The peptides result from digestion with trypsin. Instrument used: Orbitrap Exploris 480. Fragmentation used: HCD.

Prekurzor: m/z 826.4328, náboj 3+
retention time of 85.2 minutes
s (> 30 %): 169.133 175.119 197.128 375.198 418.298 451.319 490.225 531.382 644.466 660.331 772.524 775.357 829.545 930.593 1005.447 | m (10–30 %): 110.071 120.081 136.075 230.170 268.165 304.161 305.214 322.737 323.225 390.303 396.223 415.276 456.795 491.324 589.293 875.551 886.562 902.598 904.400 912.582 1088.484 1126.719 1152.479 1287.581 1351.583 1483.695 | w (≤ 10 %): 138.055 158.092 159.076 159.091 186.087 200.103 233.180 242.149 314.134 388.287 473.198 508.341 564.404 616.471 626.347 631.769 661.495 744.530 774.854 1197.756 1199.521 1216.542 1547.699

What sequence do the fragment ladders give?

The precursor, m/z 826.4328 with charge state 3+, has neutral mass 2476.277 Da.

Reading the y ions from the C-terminus, with water plus a proton (19.018) as the start:
y1 175.119: +156.101 = R
y2 304.161: +129.042 = E
y3 375.198: +71.037 = A
y4 490.225: +115.027 = D
y5 589.293: +99.068 = V
y6 660.331: +71.038 = A
y7 775.357: +115.026 = D
y8 904.400: +129.043 = E
y9 1005.447: +101.047 = T
y10 1152.479: +147.032 = M(+15.99)
y12 1351.583: +199.104 = maybe A + Q; order not shown
y14 1547.699: +196.116 = maybe P + V; order not shown
Going from the last y ion to the whole peptide (MH+): 929.58 = an unresolved gap

b series, reading in from the N-terminus, initial value a proton (1.007):
b1 418.298: +417.291 = L/I with the terminal +304.21
b2 531.382: +113.084 = L/I
b3 644.466: +113.084 = L/I
b4 772.524: +128.058 = Q
b5 829.545: +57.021 = G
b6 930.593: +101.048 = T
b8 1126.719: +196.126 = maybe P + V; order not shown
b9 1197.756: +71.037 = A

b 1197.756 plus y 1152.479 differs from the neutral mass plus two protons by 128.06 = Q

Partial sequence: (tmtpro)-LLLQGT{196.126}AQM(ox)TEDAVDAER. Mass does not tell L from I, so L stands for either.

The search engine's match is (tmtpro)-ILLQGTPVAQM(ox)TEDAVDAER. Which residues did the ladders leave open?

196.126 Da is PV, whose residues add up to 196.121.
The peptide's calculated mass is 2476.280 Da.

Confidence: 99%
Fragment annotation: {"b2": 531.382, "b3": 644.466, "y3": 375.198, "b6": 930.593, "y6": 660.331, "int. PV-CO": 169.133, "b1": 418.298, "y4": 490.225, "y7": 775.357, "y1": 175.119, "b4": 772.524, "y9": 1005.447, "int. PV": 197.128, "b5": 829.545, "b6-H2O": 912.582, "whole tag": 305.214, "y12-CH4SO": 1287.581, "a6": 902.598, "y8": 904.400, "int. PVA": 268.165, "y10-CH4SO": 1088.484, "y5": 589.293, "a1": 390.303, "y10": 1152.479, "y12": 1351.583, "b8": 1126.719, "int. PVAQ": 396.223, "y2": 304.161, "y14-CH4SO": 1483.695, "y11-CH4SO": 1216.542, "int. LQ": 242.149, "b9": 1197.756, "int. AQ": 200.103, "y4-NH3": 473.198, "int. QG": 186.087, "y14": 1547.699, "int. GT": 159.076, "a3": 616.471, "y11-H2O^2+": 631.769, "y1-NH3": 158.092, "a4": 744.530}